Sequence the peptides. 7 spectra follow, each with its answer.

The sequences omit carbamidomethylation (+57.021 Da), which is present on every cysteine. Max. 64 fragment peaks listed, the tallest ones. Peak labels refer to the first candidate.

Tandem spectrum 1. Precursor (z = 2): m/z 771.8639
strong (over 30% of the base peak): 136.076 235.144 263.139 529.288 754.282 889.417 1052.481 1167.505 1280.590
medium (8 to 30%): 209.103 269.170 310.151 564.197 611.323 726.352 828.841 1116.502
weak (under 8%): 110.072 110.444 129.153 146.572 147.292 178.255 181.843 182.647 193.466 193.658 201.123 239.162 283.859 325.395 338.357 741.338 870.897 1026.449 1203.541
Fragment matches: y10 at 1167.505, y11 at 1280.590, b2 at 263.139, a2 at 235.144, y8 at 889.417, y9 at 1052.481, imm. Y at 136.076, y7 at 726.352, y6 at 611.323, y2 at 269.170
Suggested sequence: YVIDYYDGGEVNK[Label:13C(6)15N(2)] (99%)
Modified residues: a heavy SILAC label on K13
Measured neutral mass: 1541.713 Da
Residues the ladder does not order: Y1-V2, G8-V11, N12-K13

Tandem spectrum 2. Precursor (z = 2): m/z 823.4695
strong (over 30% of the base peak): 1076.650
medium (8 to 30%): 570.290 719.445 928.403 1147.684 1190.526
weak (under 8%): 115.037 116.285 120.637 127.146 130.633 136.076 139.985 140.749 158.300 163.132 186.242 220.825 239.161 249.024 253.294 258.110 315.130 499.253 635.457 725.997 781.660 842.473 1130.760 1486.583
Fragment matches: y9 at 1076.650, y10 at 1147.684, y6 at 719.445, b6 at 570.290, b5 at 499.253, b3 at 258.110, internal GEQ at 315.130
Suggested sequence: AGEQLAPFLPQLVPR[Label:13C(6)15N(4)] (85%)
Modified residues: a heavy SILAC label on R15
Measured neutral mass: 1644.924 Da
Residues the ladder does not order: A1-E3, Q4-L5, P7-L9, P10-R15

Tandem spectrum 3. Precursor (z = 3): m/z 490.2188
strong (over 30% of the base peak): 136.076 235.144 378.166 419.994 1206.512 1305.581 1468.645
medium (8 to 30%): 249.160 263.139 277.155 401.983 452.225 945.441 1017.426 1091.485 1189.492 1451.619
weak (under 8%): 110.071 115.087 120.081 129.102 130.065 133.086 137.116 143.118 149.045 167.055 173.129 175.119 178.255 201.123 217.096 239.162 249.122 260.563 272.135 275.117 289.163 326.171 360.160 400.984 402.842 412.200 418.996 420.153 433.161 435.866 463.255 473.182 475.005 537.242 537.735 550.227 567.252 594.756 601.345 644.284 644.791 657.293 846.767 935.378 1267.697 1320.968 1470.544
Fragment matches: y9 at 1206.512, prec at 1468.645, b3 at 378.166, imm. Y at 136.076, y10 at 1305.581, a2 at 235.144, y8 at 1091.485, y9-NH3 at 1189.492, b2 at 263.139, y3 at 452.225, b8 at 1017.426, y9-H2O 2+ at 594.756, y9 3+ at 402.842, y1 at 175.119, y10 3+ at 435.866, y2 at 289.163, y2-NH3 at 272.135, y8-H2O 2+ at 537.242, y10-H2O 2+ at 644.284, y6 2+ at 433.161, y8-NH3 2+ at 537.735, b3-H2O at 360.160
Suggested sequence: YVDILPYDYNR and a calcium ion in place of two protons (+37.947 Da), position not fixed by the fragments (90%)
Measured neutral mass: 1467.635 Da

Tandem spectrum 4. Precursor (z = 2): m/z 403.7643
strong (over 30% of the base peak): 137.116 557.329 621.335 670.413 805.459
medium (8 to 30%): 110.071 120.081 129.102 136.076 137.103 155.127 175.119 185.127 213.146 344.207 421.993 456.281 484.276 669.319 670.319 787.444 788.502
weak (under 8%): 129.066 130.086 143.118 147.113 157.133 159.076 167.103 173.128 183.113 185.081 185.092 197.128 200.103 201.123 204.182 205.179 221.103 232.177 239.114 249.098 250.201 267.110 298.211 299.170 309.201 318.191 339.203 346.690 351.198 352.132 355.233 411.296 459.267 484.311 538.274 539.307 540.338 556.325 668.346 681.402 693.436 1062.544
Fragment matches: y5 at 557.329, y6 at 670.413, y1 at 185.127, y4 at 456.281, y2 at 298.211, b2 at 250.201
Suggested sequence: K[Label:13C(6)15N(2)]ITSALR[Label:13C(6)15N(4)] (99%)
Modified residues: a heavy SILAC label on K1 and a heavy SILAC label on R7
Measured neutral mass: 805.514 Da
Residues the ladder does not order: S4-A5

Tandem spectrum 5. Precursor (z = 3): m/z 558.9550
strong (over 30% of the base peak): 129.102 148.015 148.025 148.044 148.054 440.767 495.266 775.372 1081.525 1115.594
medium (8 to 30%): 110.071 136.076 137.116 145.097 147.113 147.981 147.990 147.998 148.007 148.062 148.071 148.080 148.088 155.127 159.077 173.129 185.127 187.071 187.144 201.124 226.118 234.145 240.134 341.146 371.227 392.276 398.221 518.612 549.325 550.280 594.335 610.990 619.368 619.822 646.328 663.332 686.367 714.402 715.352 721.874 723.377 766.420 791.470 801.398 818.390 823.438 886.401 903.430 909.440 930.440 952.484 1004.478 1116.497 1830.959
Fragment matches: y4 at 495.266, b11 at 1081.525, b10 at 952.484, b7-H2O at 619.368, y6 at 723.377, y5 at 594.335, y1-H2O at 137.116, b9 at 823.438, b8 at 766.420, y1 at 155.127, y8 at 909.440, internal PQD at 341.146, b4 at 392.276
Suggested sequence: K[Label:13C(6)15N(2)]AALSASEGEEVPQDK[Label:13C(6)15N(2)] (90%)
Modified residues: a heavy SILAC label on K1 and a heavy SILAC label on K16
Measured neutral mass: 1673.843 Da
Residues the ladder does not order: K1-L4, S5-E8, P13-D15

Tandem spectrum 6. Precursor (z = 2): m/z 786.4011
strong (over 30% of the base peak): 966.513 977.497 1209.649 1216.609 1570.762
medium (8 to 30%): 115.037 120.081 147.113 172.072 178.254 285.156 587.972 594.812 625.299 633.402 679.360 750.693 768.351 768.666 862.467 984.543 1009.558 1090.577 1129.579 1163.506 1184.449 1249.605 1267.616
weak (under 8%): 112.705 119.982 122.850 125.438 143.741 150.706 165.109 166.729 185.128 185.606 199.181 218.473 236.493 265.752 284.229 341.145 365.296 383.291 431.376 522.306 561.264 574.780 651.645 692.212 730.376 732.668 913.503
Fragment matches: y8 at 966.513, y10 at 1216.609, b3 at 285.156, y9 at 1129.579, b2 at 172.072, y1 at 185.128
Suggested sequence: GNLASYPIDELVDR[Label:13C(6)15N(4)] (90%)
Modified residues: a heavy SILAC label on R14
Measured neutral mass: 1570.788 Da
Residues the ladder does not order: G1-N2, P7-D13

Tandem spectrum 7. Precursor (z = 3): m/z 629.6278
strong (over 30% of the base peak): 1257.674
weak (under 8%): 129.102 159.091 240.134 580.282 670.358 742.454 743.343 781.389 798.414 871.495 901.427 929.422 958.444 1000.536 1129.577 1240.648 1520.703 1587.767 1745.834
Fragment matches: b7 at 743.343, y7 at 670.358, y9 at 958.444, b8 at 929.422, y8 at 798.414, y8-NH3 at 781.389, imm. W at 159.091, a8 at 901.427, b6 at 580.282
Suggested sequence: VQHSGAYWCQGTNSVGK[Label:13C(6)15N(2)] (90%)
Modified residues: a heavy SILAC label on K17
Measured neutral mass: 1885.862 Da
Residues the ladder does not order: V1-A6, G11-K17

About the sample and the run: Taxon: Homo sapiens. The study identifies proteins that interact with PD-1 in Jurkat T cells expressing Twin-Strep-tagged PD-1 after contact with SILAC heavy-labelled Raji B cells, expressing or lacking PD-L1, that present the superantigen SEE. Cells were analysed before stimulation and after 2 min of stimulation, in three independent replicates. The sample was digested using trypsin. Measurements were performed with Orbitrap Fusion Lumos as the instrument. Charge deconvolution was applied to those fragments whose charge was readable.